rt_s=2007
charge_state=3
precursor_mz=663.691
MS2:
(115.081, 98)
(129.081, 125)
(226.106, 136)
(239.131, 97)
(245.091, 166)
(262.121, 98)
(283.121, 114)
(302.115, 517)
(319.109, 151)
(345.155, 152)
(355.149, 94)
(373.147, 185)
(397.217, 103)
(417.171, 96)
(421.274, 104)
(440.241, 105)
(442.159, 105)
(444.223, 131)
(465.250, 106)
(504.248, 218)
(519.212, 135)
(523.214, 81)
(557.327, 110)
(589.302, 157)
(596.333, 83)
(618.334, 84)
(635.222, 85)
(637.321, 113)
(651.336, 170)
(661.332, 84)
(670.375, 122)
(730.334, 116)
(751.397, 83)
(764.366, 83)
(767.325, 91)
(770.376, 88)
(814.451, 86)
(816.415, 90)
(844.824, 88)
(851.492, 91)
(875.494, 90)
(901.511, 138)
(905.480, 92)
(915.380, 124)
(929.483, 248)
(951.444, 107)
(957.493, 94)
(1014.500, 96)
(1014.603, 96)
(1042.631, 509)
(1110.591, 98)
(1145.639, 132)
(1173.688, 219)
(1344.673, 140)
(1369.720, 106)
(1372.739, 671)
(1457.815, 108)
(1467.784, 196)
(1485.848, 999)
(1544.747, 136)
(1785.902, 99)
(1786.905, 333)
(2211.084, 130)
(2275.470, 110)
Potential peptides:
#1 KMRMATPLLMQALPM(ox)GAL (90%)
PTMs: oxidation on M15
Formula: C86H153N23O22S4
Theoretical neutral mass: 1988.0443 Da
Explained intensity: 49%
Bonds covered: 8 of 17
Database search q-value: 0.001
Protein: HLA class II histocompatibility antigen gamma chain (CD74, P04233)
Observed mass: 1988.051 Da
Fragment assignments:
y5	504.248
b5	618.334
b7	816.415
b8	929.483
b8^2	465.250
b9	1042.631
b11^2	651.336
b12	1372.739
b13	1485.848
b16	1786.905
y5-64	440.241
b13-18	1467.784
a8	901.511
a9	1014.603
a13	1457.815
PM(ox)G internal	302.115
PM(ox)GA internal	373.147
LMQA internal	444.223

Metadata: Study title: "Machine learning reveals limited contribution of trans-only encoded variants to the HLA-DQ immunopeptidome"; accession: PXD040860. The sample was taken from Homo sapiens. Sample conditions: run type: fraction series; strain: IHW09023; material: HLA-homozygous B lymphoblastoid cells; medium: RPMI with 15% fetal bovine serum and sodium pyruvate; extract: HLA-DQ-bound peptides (SPVL3 antibody affinity eluate); fraction: RP-HPLC fraction 27. No protease was used to prepare these peptides. The mass spectrometer used for acquisition was TripleTOF 5600.